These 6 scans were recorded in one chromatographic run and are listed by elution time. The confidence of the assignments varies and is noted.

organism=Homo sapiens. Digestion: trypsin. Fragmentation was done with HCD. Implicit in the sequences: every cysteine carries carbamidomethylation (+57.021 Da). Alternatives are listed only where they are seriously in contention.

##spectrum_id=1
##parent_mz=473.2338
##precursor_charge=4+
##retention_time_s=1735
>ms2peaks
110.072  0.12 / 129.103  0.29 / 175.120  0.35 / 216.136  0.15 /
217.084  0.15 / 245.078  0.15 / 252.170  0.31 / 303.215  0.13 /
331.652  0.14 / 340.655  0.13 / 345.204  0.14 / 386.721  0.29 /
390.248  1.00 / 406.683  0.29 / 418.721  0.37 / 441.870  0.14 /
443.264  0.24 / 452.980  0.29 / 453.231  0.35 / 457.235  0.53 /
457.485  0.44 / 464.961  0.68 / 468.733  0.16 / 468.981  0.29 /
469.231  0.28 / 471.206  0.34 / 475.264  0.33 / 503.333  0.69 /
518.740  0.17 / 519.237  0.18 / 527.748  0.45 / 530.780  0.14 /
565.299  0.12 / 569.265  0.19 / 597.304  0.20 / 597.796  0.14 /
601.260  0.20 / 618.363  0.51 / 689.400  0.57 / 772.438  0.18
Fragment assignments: [(110.072, "Imm-H"), (175.120, "y1"), (216.136, "b2"), (217.084, "internal-SE"), (245.078, "internal-DE"), (252.170, "y4++"), (303.215, "y2"), (340.655, "b6-NH3++"), (345.204, "y6++"), (386.721, "y7-CH4SO++"), (390.248, "y3"), (406.683, "b7++"), (418.721, "y7++"), (443.264, "y8-CH4SO++"), (457.235, "parent-CH4SO++++"), (457.485, "parent-CH4SO++++ M+1"), (468.733, "parent-H2O++++"), (468.981, "parent-NH3++++"), (469.231, "parent-NH3++++ M+1"), (471.206, "b8++"), (475.264, "y8++"), (503.333, "y4"), (518.740, "b9-H2O++"), (519.237, "b9-NH3++"), (527.748, "b9++"), (530.780, "y9-H2O++"), (565.299, "y10-CH4SO++"), (569.265, "b5"), (597.304, "y10++"), (601.260, "b10++"), (618.363, "y5"), (689.400, "y6"), (772.438, "y7-CH4SO")]
Ranked matches:
- SKHSEQDELM(+15.99)ADISKR 99%

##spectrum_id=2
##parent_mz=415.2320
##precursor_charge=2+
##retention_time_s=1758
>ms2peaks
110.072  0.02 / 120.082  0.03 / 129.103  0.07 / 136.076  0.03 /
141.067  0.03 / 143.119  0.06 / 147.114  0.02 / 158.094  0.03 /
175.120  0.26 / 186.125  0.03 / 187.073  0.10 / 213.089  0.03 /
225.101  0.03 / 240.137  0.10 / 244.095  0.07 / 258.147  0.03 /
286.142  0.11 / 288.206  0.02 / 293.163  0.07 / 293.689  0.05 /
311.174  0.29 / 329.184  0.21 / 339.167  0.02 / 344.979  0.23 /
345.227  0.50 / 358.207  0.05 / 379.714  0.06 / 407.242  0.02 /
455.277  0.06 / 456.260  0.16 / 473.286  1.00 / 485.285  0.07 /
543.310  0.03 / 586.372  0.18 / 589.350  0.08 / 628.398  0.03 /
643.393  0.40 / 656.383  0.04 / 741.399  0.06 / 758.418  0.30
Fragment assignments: [(158.094, "y1-NH3"), (175.120, "y1"), (187.073, "b2"), (244.095, "b3"), (286.142, "internal-N(+0.98)GI"), (288.206, "y2"), (293.689, "y5++"), (339.167, "b4-H2O"), (345.227, "y3"), (379.714, "y7++"), (455.277, "y4-H2O"), (456.260, "y4-NH3"), (473.286, "y4"), (586.372, "y5"), (643.393, "y6"), (741.399, "y7-NH3"), (758.418, "y7")]
Ranked matches:
- AN(+0.98)GIQGLR 99%

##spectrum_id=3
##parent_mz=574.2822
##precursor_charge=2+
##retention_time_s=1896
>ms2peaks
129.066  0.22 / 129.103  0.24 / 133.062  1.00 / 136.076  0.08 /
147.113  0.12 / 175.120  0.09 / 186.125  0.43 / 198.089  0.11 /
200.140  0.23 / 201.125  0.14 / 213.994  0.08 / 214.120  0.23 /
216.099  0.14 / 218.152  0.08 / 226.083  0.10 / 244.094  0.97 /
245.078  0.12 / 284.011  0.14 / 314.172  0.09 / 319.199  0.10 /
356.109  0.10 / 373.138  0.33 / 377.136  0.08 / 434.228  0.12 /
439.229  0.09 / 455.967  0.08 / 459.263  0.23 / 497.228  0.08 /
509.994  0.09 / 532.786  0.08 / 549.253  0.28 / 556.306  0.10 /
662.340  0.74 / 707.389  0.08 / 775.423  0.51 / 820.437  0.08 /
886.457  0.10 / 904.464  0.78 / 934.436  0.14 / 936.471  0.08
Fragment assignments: [(129.103, "y1-H2O"), (147.113, "y1"), (200.140, "y2-H2O"), (201.125, "y2-NH3"), (216.099, "a2"), (218.152, "y2"), (226.083, "b2-H2O"), (244.094, "b2"), (319.199, "y3"), (356.109, "b3-NH3"), (373.138, "b3"), (434.228, "y4"), (549.253, "y5"), (662.340, "y6"), (775.423, "y7"), (886.457, "y8-H2O"), (904.464, "y8")]
Ranked matches:
- N(+0.98)QEILDDTAK 65%
- NQ(+0.98)EILDDTAK 30%
The fragments leave the site open.

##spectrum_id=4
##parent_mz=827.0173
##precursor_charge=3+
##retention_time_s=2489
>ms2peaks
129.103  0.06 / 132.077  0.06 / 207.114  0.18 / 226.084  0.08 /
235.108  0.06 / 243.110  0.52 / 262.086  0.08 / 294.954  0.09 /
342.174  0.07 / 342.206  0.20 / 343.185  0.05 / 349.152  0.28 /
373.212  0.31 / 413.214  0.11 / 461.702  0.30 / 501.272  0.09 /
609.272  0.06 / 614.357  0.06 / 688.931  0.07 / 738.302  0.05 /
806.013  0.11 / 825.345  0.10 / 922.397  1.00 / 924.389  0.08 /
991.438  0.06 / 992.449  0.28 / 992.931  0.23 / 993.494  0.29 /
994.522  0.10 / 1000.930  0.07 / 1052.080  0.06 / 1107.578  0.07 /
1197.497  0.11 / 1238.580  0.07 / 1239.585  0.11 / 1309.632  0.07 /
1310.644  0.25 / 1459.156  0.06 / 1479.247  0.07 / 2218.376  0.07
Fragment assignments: [(207.114, "a2"), (235.108, "b2"), (349.152, "b3"), (461.702, "y8++"), (609.272, "y5"), (825.345, "y7"), (922.397, "y8"), (1197.497, "y11")]
Ranked matches:
- SFNMPSLDKM(+15.99)DGSMPSEMESSR 55%
- SFNM(+15.99)PSLDKMDGSMPSEMESSR 35%
The fragments leave the site open.

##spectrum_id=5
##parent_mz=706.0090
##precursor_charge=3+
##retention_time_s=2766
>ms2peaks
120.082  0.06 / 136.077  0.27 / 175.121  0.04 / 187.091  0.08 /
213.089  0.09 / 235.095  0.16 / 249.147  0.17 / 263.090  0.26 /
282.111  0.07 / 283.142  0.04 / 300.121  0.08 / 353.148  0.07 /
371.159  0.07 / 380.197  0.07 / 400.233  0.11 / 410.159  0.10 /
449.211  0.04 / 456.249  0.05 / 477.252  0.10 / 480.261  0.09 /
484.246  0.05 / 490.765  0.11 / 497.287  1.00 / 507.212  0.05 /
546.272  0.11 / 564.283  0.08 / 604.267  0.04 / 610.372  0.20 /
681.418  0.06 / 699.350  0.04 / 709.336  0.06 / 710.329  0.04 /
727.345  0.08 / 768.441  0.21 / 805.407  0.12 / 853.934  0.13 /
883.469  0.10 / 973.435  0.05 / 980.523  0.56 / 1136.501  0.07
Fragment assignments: [(120.082, "Imm-F"), (136.077, "Imm-Y"), (175.121, "y1"), (213.089, "internal-PD"), (235.095, "a2"), (249.147, "y4++"), (263.090, "b2"), (282.111, "internal-PDS-H2O"), (283.142, "internal-PGQ"), (300.121, "internal-PDS"), (371.159, "internal-PDSA"), (380.197, "internal-PPGQ"), (400.233, "y3"), (410.159, "b3"), (477.252, "internal-PPPGQ"), (480.261, "y4-NH3"), (484.246, "internal-PDSAL"), (490.765, "y9++"), (497.287, "y4"), (507.212, "b4"), (564.283, "internal-PPPGQS"), (604.267, "b5"), (610.372, "y5"), (699.350, "y13-H2O++"), (768.441, "y7"), (805.407, "y15++"), (853.934, "y16++"), (883.469, "y8"), (973.435, "b9"), (980.523, "y9"), (1136.501, "b10")]
Ranked matches:
- MMFPPPGQSYPDSALPPQR 99%

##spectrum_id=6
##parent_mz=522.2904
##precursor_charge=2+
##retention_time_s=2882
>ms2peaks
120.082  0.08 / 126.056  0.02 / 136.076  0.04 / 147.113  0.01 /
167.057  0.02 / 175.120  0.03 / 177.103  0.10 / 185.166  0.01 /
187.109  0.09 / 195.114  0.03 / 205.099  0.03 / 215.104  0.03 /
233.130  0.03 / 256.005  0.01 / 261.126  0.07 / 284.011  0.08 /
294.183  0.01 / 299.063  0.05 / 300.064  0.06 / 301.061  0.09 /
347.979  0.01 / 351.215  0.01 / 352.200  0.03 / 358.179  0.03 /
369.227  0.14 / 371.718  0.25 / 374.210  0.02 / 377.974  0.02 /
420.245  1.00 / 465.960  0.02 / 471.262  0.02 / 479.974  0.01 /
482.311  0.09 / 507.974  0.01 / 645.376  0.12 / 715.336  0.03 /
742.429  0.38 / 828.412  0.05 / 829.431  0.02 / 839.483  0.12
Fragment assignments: [(120.082, "Imm-F"), (136.076, "Imm-Y"), (175.120, "y1"), (177.103, "a2"), (195.114, "internal-PP"), (205.099, "b2"), (233.130, "internal-PY-CO"), (261.126, "internal-PY"), (351.215, "y3-H2O"), (352.200, "y3-NH3"), (358.179, "internal-PPY"), (369.227, "y3"), (371.718, "y6++"), (374.210, "internal-PYL"), (420.245, "y7++"), (471.262, "internal-PPYL"), (482.311, "y4"), (645.376, "y5"), (742.429, "y6"), (839.483, "y7")]
Ranked matches:
- GFPPYLPPR 99%